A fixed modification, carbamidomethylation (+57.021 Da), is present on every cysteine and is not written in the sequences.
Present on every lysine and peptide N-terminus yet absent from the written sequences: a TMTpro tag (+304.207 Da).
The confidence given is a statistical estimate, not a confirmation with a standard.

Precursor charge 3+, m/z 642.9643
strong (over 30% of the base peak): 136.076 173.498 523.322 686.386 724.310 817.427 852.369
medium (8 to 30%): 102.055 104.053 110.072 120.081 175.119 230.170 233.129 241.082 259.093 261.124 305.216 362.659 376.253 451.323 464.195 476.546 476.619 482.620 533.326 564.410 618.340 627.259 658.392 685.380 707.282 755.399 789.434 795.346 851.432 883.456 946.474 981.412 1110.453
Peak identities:
m/z 102.055: E immonium
m/z 104.053: M immonium
m/z 120.081: F immonium
m/z 136.076: Y immonium
m/z 175.119: y1
m/z 233.129: internal PY-CO
m/z 241.082: internal EE-H2O
m/z 259.093: internal EE
m/z 261.124: internal PY
m/z 305.216: whole tag
m/z 362.659: y5++
m/z 376.253: b1
m/z 464.195: y3
m/z 523.322: b2
m/z 627.259: y4
m/z 658.392: a3
m/z 686.386: b3
m/z 707.282: y5-NH3
m/z 724.310: y5
m/z 789.434: a4
m/z 795.346: y6
m/z 817.427: b4
m/z 852.369: y7
m/z 946.474: b5
m/z 981.412: y8
m/z 1110.453: y9
Top hit: AFYMEEGAPYCER
Match confidence: very strong
Precursor error: +5.1 ppm
Backbone bonds with an ion: 11 of 12
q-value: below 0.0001
Source protein: PDZ and LIM domain protein 7 (Pdlim7, Q3TJD7)
Protein positions: 378-390
Protein's organism: Mus musculus
Order taken from the database: C11-E12

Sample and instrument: This one is from Mus musculus. Proteins were cut into peptides with trypsin. Acquired on Orbitrap Fusion with HCD.